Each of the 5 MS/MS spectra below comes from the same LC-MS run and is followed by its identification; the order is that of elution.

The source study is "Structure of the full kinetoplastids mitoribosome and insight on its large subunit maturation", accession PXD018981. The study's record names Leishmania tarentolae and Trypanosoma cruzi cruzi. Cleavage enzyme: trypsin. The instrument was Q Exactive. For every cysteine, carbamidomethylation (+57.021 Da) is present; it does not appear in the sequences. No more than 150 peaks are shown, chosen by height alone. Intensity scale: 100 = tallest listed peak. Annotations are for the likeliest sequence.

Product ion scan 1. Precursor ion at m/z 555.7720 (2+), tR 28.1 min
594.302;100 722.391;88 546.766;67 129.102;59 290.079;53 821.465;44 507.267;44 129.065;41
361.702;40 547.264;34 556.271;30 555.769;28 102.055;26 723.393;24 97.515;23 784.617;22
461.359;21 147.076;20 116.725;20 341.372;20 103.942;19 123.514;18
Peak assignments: {"507.27": "y4", "594.30": "y5", "722.39": "y6", "361.70": "y6 2+", "821.47": "y7", "290.08": "b2", "102.06": "a1", "546.77": "precursor-H2O 2+", "555.77": "precursor 2+", "547.26": "precursor-H2O 2+ iso1", "556.27": "precursor 2+ iso1", "723.39": "y6 iso1"}
Candidates:
  ECVKSGQFR, 99%
Modifications: only the fixed ones | Calculated mass: 1109.5288 Da | Observed mass: 1109.529 Da

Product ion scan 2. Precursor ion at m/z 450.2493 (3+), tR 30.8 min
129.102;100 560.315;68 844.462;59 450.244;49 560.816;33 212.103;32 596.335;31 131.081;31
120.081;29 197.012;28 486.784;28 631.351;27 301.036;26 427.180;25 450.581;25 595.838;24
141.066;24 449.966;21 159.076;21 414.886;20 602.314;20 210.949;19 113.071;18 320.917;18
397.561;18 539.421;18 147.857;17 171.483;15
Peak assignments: {"560.32": "y4", "631.35": "y5", "844.46": "y7", "486.78": "y8 2+", "595.84": "y10 2+", "397.56": "y10 3+", "159.08": "b2", "129.10": "y1-H2O", "141.07": "b2-H2O", "212.10": "b3-H2O", "131.08": "a2", "120.08": "immonium F", "596.34": "y10 2+ iso1"}
Candidates:
  GTAFKNVARQEK, 90%
Modifications: none | Calculated mass: 1347.7259 Da | Observed mass: 1347.726 Da

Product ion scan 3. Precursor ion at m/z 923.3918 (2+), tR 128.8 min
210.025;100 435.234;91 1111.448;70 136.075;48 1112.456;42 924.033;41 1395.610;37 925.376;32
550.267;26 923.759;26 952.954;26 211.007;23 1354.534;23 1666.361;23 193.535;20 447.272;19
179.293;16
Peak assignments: {"435.23": "y3", "550.27": "y4", "925.38": "y7", "1111.45": "y8", "1395.61": "y11", "136.08": "immonium Y", "1112.46": "y8 iso1"}
Candidates:
  EASYANVWEMDDPYR, 90%
Modifications: none | Calculated mass: 1844.7676 Da | Observed mass: 1844.769 Da

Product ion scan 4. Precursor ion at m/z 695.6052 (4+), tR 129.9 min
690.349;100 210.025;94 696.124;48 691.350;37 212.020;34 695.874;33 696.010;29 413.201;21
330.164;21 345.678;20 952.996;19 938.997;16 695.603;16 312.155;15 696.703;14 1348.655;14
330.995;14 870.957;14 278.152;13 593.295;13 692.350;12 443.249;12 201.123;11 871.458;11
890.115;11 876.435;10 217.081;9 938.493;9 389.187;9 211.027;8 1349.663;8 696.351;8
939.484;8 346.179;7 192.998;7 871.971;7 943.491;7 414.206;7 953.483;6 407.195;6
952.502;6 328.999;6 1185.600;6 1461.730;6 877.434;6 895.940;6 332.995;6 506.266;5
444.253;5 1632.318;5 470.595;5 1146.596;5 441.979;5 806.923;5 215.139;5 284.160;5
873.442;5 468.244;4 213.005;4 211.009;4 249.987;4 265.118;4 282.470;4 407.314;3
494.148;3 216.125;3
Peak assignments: {"278.15": "y2", "407.20": "y3", "506.27": "y4", "593.30": "y5", "690.35": "y6", "345.68": "y6 2+", "201.12": "b2", "330.16": "b3", "443.25": "b4", "870.96": "b16 2+", "389.19": "y3-H2O", "312.16": "b3-H2O", "943.49": "b17-H2O 2+", "695.60": "precursor 4+", "217.08": "internal SE", "284.16": "internal PSV", "413.20": "internal PSVE", "346.18": "y6 2+ iso1", "414.21": "internal PSVE iso1", "444.25": "b4 iso1", "691.35": "y6 iso1", "692.35": "y6 iso2", "871.46": "b16 2+ iso1"}
Candidates:
  LSELLSDARKAQLGEEYWPSVEMK, 90%
Modifications: none | Calculated mass: 2778.3898 Da | Observed mass: 2778.392 Da

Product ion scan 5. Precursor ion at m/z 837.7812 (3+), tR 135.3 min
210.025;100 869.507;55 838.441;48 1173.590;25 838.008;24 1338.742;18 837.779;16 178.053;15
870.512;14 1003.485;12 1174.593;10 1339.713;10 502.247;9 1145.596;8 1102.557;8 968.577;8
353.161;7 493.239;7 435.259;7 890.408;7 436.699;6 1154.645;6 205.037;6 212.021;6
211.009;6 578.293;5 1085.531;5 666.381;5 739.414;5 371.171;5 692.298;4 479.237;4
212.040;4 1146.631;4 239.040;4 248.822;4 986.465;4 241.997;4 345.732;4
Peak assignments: {"869.51": "y8", "435.26": "y8 2+", "968.58": "y9", "1154.65": "y10", "1338.74": "y12", "692.30": "b5", "890.41": "b7", "1003.49": "b8", "502.25": "b8 2+", "1102.56": "b9", "1173.59": "b10", "436.70": "b7-H2O 2+", "986.47": "b8-NH3", "493.24": "b8-H2O 2+", "1085.53": "b9-NH3", "578.29": "b10-H2O 2+", "1145.60": "b20-H2O 2+", "837.78": "precursor 3+", "353.16": "internal PSW-H2O", "371.17": "internal PSW", "666.38": "internal PVLENL", "870.51": "y8 iso1", "1174.59": "b10 iso1"}
Candidates:
  QYERDPTLVAPSWVPVLENLGK, 90%
Modifications: none | Calculated mass: 2510.3169 Da | Observed mass: 2510.322 Da